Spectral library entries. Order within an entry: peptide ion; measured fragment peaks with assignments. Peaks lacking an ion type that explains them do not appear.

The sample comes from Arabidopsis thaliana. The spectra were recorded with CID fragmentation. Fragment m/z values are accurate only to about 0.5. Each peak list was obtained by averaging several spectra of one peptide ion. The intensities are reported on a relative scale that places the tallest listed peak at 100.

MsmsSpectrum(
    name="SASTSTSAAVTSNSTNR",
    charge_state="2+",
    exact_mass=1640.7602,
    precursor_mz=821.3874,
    Mz=[289.14,347.23,416.34,434.34,477.35,591.46,661.49,675.43,678.41,764.53,779.47,863.37,878.70,932.60,949.48,964.64,1051.59,1089.64,1252.86,1253.94,1335.71],
    i=[15,13,13,14,22,28,17,38,100,94,98,82,50,17,42,64,44,16,33,14,13],
    ann=["y2","b4","b5-H2O","b5","y4","y5","y6-NH3","b8-H2O","y6","b9","y7","b10","y8","y9-NH3","y9","b11","b12","y11-H2O","b14","b14 iso1","b15-H2O"]
)
Chance of being right: 99%

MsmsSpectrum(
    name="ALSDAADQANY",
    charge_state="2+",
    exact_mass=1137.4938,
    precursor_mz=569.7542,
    Mz=[182.15,244.22,296.25,367.36,387.23,458.35,511.29,529.31,530.32,593.28,610.37,611.34,681.45,772.36,843.47,844.49,867.53,940.56,957.54],
    i=[11,10,10,8,59,13,14,100,14,29,88,15,17,13,25,8,10,8,47],
    ann=["y1","a3","y2","y3","b4","b5","b6-H2O","b6","b6 iso1","y5-NH3","y5","y5 iso1","y6","b8","b9","b9 iso1","y8","b10-NH3","b10"]
)
Chance of being right: 99%